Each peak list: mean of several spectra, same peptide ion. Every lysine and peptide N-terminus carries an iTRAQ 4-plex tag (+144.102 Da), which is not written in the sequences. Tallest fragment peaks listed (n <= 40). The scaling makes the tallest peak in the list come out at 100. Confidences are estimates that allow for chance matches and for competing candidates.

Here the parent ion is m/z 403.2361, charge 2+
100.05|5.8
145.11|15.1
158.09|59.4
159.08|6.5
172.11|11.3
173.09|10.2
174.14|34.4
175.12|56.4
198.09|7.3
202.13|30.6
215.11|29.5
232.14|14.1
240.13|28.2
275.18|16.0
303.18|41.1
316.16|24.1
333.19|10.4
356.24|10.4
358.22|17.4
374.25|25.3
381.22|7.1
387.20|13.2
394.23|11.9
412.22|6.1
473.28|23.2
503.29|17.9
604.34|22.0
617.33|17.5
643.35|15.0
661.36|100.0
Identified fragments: 145.11 = whole tag, 158.09 = y1-NH3, 159.08 = int. TG, 173.09 = int. AT, 174.14 = a1, 175.12 = y1, 202.13 = b1, 215.11 = y2-NH3, 232.14 = y2, 275.18 = a2, 303.18 = b2, 316.16 = y3-NH3, 333.19 = y3, 374.25 = a3, 387.20 = y4-NH3, 394.23 = p-H2O^2, 473.28 = b4, 503.29 = y5, 604.34 = y6
Proposed peptide: GTVATGR, probability 99%
Formula: C30[13C]3H60N11[15N]O11
Bonds covered: 5 of 6
Protein's organism: Arabidopsis thaliana
Order not fixed by the main ion series: V3-A4

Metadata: Taxon: Arabidopsis thaliana. Fragmentation type: HCD.